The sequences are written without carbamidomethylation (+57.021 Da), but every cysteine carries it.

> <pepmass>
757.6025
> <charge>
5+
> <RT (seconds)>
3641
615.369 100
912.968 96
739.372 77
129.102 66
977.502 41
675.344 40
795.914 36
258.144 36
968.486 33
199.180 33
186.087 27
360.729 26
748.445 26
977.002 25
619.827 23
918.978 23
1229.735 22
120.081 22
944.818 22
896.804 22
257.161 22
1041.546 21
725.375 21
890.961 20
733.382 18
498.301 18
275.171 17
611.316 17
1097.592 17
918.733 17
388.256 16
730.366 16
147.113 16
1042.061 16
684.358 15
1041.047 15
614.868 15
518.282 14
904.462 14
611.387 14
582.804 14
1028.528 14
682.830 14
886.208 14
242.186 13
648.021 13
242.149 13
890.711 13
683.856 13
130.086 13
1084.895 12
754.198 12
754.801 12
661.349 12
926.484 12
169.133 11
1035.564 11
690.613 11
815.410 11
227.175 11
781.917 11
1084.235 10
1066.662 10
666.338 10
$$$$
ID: IIDRIHGTEEGQQILKQPVSERLDFVCSFLQK
Confidence: very high
PTMs: only the fixed ones
Chemical formula: C167H271N47O51S
Monoisotopic mass: 3782.9778 Da
Matched intensity: 62%
Backbone bonds with an ion: 17 of 31
Taxon: Homo sapiens
Precursor neutral mass: 3782.976 Da
Ion assignments:
- 120.08: F immonium
- 129.10: y1-H2O
- 130.09: y1-NH3
- 147.11: y1
- 186.09: internal GQ
- 199.18: a2
- 227.18: b2
- 242.15: internal QI
- 242.19: internal LK
- 257.16: y2-H2O
- 258.14: y2-NH3
- 275.17: y2
- 388.26: y3
- 498.30: b4
- 518.28: b9²⁺
- 582.80: b10²⁺
- 611.32: b11²⁺
- 611.39: b5
- 666.34: b12-H2O²⁺
- 675.34: b12²⁺
- 730.37: b13-H2O²⁺
- 739.37: b13²⁺
- 748.45: b6
- 754.20: p-NH3⁵⁺
- 795.91: b14²⁺
- 904.46: y15-NH3²⁺
- 912.97: y15²⁺
- 968.49: y16-NH3²⁺
- 977.00: y16²⁺
- 977.50: y16²⁺ 13C
- 1028.53: y8
- 1035.56: b9
- 1041.05: y17²⁺
- 1041.55: y17²⁺ 13C
- 1097.59: y18²⁺

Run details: Organism(s): Homo sapiens. The sample: clinical group: histologically normal; time: fetal; material: ovary; extract: basic reversed-phase peptide fractionation; method: basic reversed-phase fractionation, LTQ Orbitrap Elite; fraction: 02. The digest was prepared with trypsin. Fragmentation | HCD.